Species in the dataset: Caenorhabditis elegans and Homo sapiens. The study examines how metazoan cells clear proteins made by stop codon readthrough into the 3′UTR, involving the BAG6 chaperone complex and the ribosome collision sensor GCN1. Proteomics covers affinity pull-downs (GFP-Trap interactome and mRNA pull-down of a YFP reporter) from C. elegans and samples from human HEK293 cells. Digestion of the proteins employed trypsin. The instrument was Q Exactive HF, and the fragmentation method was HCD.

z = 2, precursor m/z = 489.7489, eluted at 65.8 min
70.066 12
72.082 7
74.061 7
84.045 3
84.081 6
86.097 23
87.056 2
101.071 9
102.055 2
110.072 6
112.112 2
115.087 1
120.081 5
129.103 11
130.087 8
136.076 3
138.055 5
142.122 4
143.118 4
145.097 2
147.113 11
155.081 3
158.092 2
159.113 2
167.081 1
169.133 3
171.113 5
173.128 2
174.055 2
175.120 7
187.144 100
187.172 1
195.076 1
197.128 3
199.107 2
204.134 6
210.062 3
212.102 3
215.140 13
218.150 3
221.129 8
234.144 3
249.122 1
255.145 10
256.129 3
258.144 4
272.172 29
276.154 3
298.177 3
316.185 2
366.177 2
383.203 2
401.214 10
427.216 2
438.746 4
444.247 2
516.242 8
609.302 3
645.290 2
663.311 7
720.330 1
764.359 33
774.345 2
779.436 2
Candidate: TITFDEPR - secure
Theoretical neutral mass: 977.4818 Da | Matched intensity: 66% | Protein match: Large ribosomal subunit protein eL13 (rpl-13, P91128) | Protein's organism: Caenorhabditis elegans | Observed mass: 977.483 Da | Specificity: one end was not made by the enzyme
Explained peaks: 175.120 is y1+, 272.172 is y2+, 401.214 is y3+, 516.242 is y4+, 663.311 is y5+, 764.359 is y6+, 215.140 is b2+, 316.185 is b3+, 158.092 is y1-NH3+, 255.145 is y2-NH3+, 383.203 is y3-H2O+, 197.128 is b2-H2O+, 298.177 is b3-H2O+, 74.061 is a1+, 187.144 is a2+, 221.129 is internal-TF-CO, 249.122 is internal-TF, 70.066 is imm. P, 84.045 is imm. E-H2O, 86.097 is imm. L/I, 102.055 is imm. E, 120.081 is imm. F